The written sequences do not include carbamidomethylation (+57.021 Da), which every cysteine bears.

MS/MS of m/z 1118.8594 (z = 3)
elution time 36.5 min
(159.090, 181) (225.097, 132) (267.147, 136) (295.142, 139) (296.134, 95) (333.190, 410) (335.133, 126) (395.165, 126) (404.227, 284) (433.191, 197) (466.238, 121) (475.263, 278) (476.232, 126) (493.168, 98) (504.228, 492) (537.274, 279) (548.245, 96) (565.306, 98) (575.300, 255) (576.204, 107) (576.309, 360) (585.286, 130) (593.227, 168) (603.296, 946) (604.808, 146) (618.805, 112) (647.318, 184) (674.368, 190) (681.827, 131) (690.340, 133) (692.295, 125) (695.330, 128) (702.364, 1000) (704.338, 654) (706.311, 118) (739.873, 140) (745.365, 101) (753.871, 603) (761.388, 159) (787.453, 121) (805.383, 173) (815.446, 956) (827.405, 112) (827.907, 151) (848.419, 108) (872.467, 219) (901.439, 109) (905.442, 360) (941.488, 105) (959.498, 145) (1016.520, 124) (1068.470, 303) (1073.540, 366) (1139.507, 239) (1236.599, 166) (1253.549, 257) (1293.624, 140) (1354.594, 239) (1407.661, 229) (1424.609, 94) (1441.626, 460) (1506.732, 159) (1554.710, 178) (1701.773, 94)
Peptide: HSAHAVVIGSGGYGNVFFLSTNAM[Dioxidation]GSNATAAWK (90%)
Modified residues: dioxidation on M24
Formula: C148H220N42O46S
Calculated mass: 3353.5888 Da
Share of listed intensity explained: 87%
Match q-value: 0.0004
Organism: Flavobacterium johnsoniae
Precursor neutral mass: 3353.556 Da
Annotation: 159.090 immonium W; 225.097 b2; 267.147 internal FF-CO; 295.142 internal FF; 296.134 b3; 333.190 y2; 335.133 internal YGN; 404.227 y3; 433.191 b4; 475.263 y4; 476.232 a5; 504.228 b5; 537.274 b12(2+); 575.300 a6; 576.309 y5; 585.286 b6-H2O; 603.296 b6; 618.805 b13(2+); 647.318 b14(2+); 674.368 a7; 695.330 b15-H2O(2+); 702.364 b7; 704.338 b15(2+); 753.871 b16(2+); 761.388 y7; 787.453 a8; 815.446 b8; 827.405 b17(2+); 827.907 b17(2+) iso1; 848.419 y8; 872.467 b9; 905.442 y9; 941.488 b10-H2O; 959.498 b10; 1016.520 b11; 1068.470 y10; 1073.540 b12; 1139.507 y11; 1236.599 b13; 1253.549 y12; 1293.624 b14; 1354.594 y13; 1407.661 b15; 1424.609 y14-NH3; 1441.626 y14; 1506.732 b16; 1554.710 y15; 1701.773 y16

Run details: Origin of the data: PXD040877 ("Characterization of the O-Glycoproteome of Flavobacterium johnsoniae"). Source organism: Flavobacterium johnsoniae UW101. Sample conditions: strain: UW101; material: soluble fraction; extract: SDS-PAGE gel bands, trypsin digest. The protease used was trypsin. Instrument = Orbitrap Fusion Lumos.